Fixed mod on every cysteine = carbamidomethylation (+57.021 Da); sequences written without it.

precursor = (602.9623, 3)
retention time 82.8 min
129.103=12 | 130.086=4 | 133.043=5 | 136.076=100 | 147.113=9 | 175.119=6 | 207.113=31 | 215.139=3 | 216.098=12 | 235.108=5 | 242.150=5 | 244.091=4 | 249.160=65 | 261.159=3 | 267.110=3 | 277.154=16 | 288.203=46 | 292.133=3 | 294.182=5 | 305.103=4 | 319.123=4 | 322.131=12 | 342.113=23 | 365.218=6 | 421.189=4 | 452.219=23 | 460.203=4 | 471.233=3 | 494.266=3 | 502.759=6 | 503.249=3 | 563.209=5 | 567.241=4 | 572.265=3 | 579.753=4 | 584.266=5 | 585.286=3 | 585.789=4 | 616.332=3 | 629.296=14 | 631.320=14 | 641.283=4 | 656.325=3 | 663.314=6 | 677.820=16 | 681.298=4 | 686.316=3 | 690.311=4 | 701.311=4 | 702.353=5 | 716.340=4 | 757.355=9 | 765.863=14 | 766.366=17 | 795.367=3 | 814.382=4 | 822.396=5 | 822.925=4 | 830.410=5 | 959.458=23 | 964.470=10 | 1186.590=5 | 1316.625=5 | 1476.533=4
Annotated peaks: 147.11 -> y1, 294.18 -> y2, 365.22 -> y3, 494.27 -> y4, 631.32 -> y5, 702.35 -> y6, 830.41 -> y7, 959.46 -> y8, 1186.59 -> y10, 765.86 -> y13²⁺, 822.40 -> y14²⁺, 277.15 -> b2, 757.36 -> b13²⁺, 129.10 -> y1-H2O, 130.09 -> y1-NH3, 471.23 -> y8-H2O²⁺, 585.29 -> y10-NH3²⁺, 249.16 -> a2, 215.14 -> internal-LT, 216.10 -> internal-TN, 244.09 -> internal-NE, 267.11 -> internal-HE, 136.08 -> Imm-Y, 585.79 -> y10-NH3²⁺ M+1, 766.37 -> y13²⁺ M+1
Call: YLTNENIEQAHEAFK
P(correct): 99%
Other contenders: none found
Formula: C80H119N21O27 | Theoretical neutral mass: 1805.8584 Da | Mass error: +3.7 ppm | Protein match: Superkiller complex protein 3 (SKIC3, Q6PGP7) | Species: Homo sapiens | Residues the ladder does not order: T3-E5, N6-I7

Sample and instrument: The material is from Homo sapiens. Sample details: material: peripheral blood mononuclear cell nuclear extract; treatment: none (nuclear proteome); extract: nuclear extract, FASP digest; method: label-free, SAX fractionation; fraction: SAX pH 5. The experiment used HCD for fragmentation.